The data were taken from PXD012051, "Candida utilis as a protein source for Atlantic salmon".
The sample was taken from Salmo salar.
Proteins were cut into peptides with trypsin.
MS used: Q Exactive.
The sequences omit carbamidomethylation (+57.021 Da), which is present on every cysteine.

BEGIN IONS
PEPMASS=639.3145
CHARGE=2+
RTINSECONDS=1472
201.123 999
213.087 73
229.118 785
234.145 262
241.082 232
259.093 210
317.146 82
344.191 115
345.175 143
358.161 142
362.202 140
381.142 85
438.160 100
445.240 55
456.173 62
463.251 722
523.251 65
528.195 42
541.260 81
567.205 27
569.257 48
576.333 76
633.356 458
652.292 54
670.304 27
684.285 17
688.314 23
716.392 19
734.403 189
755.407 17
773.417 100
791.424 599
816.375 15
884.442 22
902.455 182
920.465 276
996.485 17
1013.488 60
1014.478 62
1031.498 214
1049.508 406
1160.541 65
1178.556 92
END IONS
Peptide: VEEEGTGITQSK
Match probability: 0.99
Molecular formula: C52H88N14O23; Precursor mass error: -0.2 ppm; Matched intensity: 88%; From protein: Alpha-2-macroglobulin (LOC106580921, A0A1S3NRT6); Position in protein: 335-346; Organism: Salmo salar; Precursor neutral mass: 1276.614 Da
Annotated peaks: 234.145 -> y2, 362.202 -> y3, 463.251 -> y4, 576.333 -> y5, 633.356 -> y6, 734.403 -> y7, 791.424 -> y8, 920.465 -> y9, 1049.508 -> y10, 1178.556 -> y11, 229.118 -> b2, 358.161 -> b3, 344.191 -> y3-H2O, 345.175 -> y3-NH3, 445.240 -> y4-H2O, 716.392 -> y7-H2O, 773.417 -> y8-H2O, 902.455 -> y9-H2O, 1031.498 -> y10-H2O, 1160.541 -> y11-H2O, 684.285 -> b7-H2O, 201.123 -> a2, 241.082 -> internal-EE-H2O, 259.093 -> internal-EE, 317.146 -> internal-TQS